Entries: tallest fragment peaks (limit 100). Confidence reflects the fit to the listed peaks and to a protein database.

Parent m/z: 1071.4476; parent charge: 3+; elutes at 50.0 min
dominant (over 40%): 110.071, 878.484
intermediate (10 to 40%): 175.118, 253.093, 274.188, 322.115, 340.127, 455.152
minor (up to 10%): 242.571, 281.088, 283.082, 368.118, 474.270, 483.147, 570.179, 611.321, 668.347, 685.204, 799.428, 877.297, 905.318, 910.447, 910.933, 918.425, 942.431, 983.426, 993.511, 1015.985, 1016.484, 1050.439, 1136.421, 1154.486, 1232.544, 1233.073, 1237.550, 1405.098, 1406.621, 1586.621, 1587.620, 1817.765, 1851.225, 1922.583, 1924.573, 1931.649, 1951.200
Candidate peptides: {"SDHDDDGYEM(+15.99)PDREEFQHDPLGHAEVR": "99%"}
PTMs: oxidation on M10; Monoisotopic mass: 3211.3173 Da; Error: +1.1 ppm; Share of listed intensity explained: 70%; Cleavages seen: 13 of 26; Observed mass: 3211.321 Da; Order taken from the database: S1-H3, G7-M10, P11-D12, R13-H18, P20-L21, A24-E25
Fragment ions:
110.071 imm. H
175.118 y1+
253.093 internal DH
274.188 y2+
322.115 b3-H2O+
340.127 b3+
368.118 internal DHD
455.152 b4+
474.270 y4+
483.147 internal DHDD
570.179 b5+
611.321 y5+
668.347 y6+
685.204 b6+
878.484 y8+
910.447 y15++
993.511 y9+
1016.484 y17++

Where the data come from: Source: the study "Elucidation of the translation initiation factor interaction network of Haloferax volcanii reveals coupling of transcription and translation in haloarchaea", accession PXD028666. Biological source: Haloferax volcanii. Sample details: material: cytoplasmic extract, nickel affinity eluate; extract: His6-tag co-affinity isolation, tryptic digest. Proteins were cut into peptides with trypsin. Instrument used: LTQ Orbitrap Velos. Fragmentation used: HCD.